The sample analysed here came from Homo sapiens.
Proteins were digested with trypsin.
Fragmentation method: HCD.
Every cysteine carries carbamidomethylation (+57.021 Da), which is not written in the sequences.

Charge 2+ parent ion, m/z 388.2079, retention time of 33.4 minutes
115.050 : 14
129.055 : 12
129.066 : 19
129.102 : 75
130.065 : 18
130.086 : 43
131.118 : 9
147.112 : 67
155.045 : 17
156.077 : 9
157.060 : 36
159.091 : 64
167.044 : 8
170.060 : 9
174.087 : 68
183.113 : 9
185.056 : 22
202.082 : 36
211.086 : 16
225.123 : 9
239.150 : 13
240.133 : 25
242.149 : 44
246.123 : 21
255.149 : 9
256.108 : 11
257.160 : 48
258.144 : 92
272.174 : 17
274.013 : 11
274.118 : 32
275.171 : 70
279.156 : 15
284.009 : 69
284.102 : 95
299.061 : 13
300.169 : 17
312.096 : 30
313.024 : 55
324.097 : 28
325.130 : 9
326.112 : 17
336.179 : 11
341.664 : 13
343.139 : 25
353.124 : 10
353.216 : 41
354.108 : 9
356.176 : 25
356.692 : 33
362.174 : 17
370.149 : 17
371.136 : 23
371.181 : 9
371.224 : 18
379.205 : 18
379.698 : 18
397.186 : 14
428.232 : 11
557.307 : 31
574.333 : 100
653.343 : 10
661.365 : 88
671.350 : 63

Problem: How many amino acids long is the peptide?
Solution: Peptide length = 6 residues.

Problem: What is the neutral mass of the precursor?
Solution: 774.401 Da [(m/z − 1.00728) × 2].

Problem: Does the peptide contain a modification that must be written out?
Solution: Nope.

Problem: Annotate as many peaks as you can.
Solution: 129.102: y1-18; 130.086: y1-17; 147.112: y1; 159.091: Imm-W; 174.087: a2; 185.056: b2-17; 202.082: b2; 242.149: internal-LQ; 246.123: internal-SW-28; 256.108: internal-SW-18; 257.160: y2-18; 258.144: y2-17; 272.174: internal-WL-28; 274.118: internal-SW; 275.171: y2; 279.156: y4-17^2; 300.169: internal-WL; 370.149: b3-18; 371.136: b3-17; 371.224: y3-17; 379.205: precursor-18^2; 379.698: precursor-17^2; 557.307: y4-17; 574.333: y4; 661.365: y5

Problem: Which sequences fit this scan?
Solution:
* NSWLQK (good, 90%)

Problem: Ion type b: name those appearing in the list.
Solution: b2.

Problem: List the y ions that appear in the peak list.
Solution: y1, y2, y4 and y5.

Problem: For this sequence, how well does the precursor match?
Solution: Error in ppm: -1.5 (calculated m/z 388.2085).